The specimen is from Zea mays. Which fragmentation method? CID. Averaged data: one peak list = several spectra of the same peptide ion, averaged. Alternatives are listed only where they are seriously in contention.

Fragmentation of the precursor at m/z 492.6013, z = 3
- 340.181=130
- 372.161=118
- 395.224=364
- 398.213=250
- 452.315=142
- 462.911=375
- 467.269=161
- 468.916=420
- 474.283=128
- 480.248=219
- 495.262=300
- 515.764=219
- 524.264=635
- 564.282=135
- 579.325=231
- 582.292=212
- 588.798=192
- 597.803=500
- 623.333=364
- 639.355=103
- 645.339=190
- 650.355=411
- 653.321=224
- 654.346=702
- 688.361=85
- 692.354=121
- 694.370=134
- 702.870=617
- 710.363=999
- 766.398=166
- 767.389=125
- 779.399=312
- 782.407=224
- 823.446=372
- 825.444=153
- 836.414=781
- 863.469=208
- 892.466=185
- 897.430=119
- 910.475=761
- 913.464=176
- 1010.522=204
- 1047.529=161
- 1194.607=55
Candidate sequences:
1) APLFHSLSVEFTK: 99%
Chemical formula: C70H106N16O19
Calculated monoisotopic mass: 1474.7820 Da
Intensity explained: 59%
Bond coverage: 10 of 12
Fragment ions: 372.161 (int(FHS)); 395.224 (y3); 398.213 (int(LFH)); 468.916 (y12³⁺); 495.262 (int(PLFH)); 524.264 (y4); 582.292 (int(PLFHS)); 588.798 (y10-H2O²⁺); 597.803 (y10²⁺); 623.333 (y5); 645.339 (y11-H2O²⁺); 654.346 (y11²⁺); 692.354 (y6-H2O); 702.870 (y12²⁺); 710.363 (y6); 823.446 (y7); 892.466 (y8-H2O); 910.475 (y8); 1047.529 (y9); 1194.607 (y10)